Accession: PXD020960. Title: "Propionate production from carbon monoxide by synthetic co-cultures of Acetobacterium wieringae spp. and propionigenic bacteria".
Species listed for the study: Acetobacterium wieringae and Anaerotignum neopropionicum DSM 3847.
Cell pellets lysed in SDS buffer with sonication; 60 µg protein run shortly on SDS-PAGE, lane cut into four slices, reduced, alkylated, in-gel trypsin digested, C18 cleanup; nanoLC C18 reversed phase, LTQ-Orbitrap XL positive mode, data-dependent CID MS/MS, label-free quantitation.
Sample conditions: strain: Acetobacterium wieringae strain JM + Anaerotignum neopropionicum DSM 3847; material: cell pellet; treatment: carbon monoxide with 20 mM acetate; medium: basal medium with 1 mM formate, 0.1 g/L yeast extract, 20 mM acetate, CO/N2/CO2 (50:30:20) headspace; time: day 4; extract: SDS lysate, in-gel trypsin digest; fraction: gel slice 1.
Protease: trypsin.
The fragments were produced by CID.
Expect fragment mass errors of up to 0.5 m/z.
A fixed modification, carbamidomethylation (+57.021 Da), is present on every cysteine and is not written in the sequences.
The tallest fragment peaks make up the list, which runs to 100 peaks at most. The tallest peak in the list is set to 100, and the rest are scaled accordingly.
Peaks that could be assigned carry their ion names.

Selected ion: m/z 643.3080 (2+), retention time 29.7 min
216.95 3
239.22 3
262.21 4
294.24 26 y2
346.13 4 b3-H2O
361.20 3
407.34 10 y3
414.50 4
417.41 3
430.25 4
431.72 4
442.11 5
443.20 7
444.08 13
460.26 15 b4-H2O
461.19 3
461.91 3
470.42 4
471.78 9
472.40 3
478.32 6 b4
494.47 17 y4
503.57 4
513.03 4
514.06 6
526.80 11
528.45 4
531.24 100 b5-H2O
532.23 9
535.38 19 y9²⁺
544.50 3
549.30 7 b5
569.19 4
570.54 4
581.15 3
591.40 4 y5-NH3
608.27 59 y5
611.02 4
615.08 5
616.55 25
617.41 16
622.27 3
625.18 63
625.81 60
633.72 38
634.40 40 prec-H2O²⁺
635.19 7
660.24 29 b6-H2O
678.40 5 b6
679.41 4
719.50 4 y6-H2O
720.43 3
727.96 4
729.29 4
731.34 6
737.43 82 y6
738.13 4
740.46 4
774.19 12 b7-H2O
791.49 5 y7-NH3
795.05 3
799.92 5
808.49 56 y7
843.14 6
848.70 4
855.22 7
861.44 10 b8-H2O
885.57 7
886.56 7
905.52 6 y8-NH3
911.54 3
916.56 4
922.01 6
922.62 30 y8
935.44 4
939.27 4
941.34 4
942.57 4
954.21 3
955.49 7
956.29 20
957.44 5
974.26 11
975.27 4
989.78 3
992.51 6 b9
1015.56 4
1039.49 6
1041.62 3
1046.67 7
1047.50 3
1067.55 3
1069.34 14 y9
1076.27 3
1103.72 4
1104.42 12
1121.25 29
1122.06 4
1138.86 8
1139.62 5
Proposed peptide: ESFNAENSLFK, probability 0.99
Modifications: none
Monoisotopic mass: 1284.5986 Da
Share of listed intensity explained: 49%
Cleavages seen: 8 of 10
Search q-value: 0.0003
Protein's organism: Acetobacterium wieringae
Order taken from the database: E1-S2, F10-K11